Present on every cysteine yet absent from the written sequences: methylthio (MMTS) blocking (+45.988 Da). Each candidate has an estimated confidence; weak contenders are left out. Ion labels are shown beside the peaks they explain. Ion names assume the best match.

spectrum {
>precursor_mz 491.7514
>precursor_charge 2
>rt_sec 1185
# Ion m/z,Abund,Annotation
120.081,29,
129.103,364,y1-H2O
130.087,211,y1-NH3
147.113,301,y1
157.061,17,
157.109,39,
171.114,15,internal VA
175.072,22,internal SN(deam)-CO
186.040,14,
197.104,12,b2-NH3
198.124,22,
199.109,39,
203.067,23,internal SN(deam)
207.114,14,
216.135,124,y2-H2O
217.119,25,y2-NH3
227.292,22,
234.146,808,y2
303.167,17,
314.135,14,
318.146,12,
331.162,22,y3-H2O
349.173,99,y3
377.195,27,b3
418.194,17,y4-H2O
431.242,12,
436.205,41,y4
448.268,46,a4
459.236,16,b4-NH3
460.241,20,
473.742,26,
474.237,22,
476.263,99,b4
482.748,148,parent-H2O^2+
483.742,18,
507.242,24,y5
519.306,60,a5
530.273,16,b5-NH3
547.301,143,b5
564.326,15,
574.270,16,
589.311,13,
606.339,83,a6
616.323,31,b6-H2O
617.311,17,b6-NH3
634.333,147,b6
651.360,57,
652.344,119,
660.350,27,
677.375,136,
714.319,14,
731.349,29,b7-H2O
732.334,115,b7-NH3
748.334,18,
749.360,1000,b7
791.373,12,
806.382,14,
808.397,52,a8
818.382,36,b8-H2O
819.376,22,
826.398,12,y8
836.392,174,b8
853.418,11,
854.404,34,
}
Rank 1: RGYVASN(deam)SK (confidence 99%)
Calculated mass: 981.4880 Da | Precursor mass error: +0.3 ppm | Matched intensity: 84% | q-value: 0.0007 | Neutral mass: 981.488 Da

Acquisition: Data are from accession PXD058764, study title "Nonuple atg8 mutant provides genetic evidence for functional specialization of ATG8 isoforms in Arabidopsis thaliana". In terms of species, the sample is from Arabidopsis thaliana. Sample details: strain: Col-0; material: seedlings, 7-day-old; extract: streptavidin pull-down of biotinylated proteins, on-bead trypsin digest. Digestion: trypsin. Instrument: Orbitrap Exploris 480, HCD.